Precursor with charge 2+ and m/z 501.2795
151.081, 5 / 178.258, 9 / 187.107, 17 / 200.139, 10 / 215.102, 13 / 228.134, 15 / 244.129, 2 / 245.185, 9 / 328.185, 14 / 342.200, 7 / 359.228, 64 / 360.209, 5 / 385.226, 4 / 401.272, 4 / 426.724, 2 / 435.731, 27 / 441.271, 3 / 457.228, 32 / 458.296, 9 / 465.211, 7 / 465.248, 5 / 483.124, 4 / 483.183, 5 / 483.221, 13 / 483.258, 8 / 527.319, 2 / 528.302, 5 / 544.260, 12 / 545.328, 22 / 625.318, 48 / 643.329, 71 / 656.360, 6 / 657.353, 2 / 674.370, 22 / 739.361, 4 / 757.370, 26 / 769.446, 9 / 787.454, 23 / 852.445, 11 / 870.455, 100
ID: DVIESVNLL
Confidence: uncertain, 50%
Could also be: DVLESVNLL (uncertain, 50%)
I/L variants: identical fragment masses.
Fragment annotation (best match): 245.185 y2; 359.228 y3; 458.296 y4; 545.328 y5; 674.370 y6; 787.454 y7; 215.102 b2; 328.185 b3; 457.228 b4; 544.260 b5; 643.329 b6; 757.370 b7; 870.455 b8; 342.200 y3-NH3; 441.271 y4-NH3; 527.319 y5-H2O; 528.302 y5-NH3; 656.360 y6-H2O; 769.446 y7-H2O; 625.318 b6-H2O; 739.361 b7-H2O; 852.445 b8-H2O; 187.107 a2; 200.139 int NL-CO; 228.134 int NL

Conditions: Sample organism: Homo sapiens. Recorded for this sample: material: brain tumor tissue; clinical group: medulloblastoma; extract: HLA class I immunoprecipitation (W6/32). No digest: the peptides were measured without adding a protease. Acquired on Orbitrap Fusion Lumos with CID.